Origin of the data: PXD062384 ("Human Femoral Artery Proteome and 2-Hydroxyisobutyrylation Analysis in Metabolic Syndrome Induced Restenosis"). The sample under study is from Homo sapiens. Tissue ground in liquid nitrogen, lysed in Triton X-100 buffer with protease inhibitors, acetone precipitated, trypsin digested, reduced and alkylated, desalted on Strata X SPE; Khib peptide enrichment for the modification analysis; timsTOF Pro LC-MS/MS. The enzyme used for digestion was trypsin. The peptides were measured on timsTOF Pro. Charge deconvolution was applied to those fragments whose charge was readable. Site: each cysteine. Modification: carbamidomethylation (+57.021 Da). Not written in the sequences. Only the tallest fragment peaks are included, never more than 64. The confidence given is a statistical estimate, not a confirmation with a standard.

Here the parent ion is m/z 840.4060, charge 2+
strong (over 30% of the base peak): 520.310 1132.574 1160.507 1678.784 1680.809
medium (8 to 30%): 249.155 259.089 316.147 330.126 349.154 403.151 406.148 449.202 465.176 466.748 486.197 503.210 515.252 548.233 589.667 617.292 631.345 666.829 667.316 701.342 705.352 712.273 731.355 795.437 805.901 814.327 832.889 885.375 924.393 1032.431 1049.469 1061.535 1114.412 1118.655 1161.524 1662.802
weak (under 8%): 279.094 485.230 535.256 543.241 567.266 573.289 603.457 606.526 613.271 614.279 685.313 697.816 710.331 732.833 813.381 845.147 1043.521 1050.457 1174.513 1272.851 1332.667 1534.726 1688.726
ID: AFEEAAEHFQPYIK, 99%
Modifications: none
Calculated monoisotopic mass: 1678.7991 Da
Precursor error: -1.0 ppm
Cleavages seen: 8 of 13
Source protein: Calsequestrin-2 (CASQ2, O14958)
Annotated peaks: 520.310 [y_4] | 795.437 [y_6] | 466.748 [y_7 2+] | 1061.535 [y_8] | 1132.574 [y_9] | 1332.667 [y_11] | 666.829 [y_11 2+] | 731.355 [y_12 2+] | 548.233 [b_5] | 885.375 [b_8] | 1032.431 [b_9] | 1160.507 [b_10] | 631.345 [y_5-NH3] | 1043.521 [y_8-H2O] | 330.126 [int. EEA]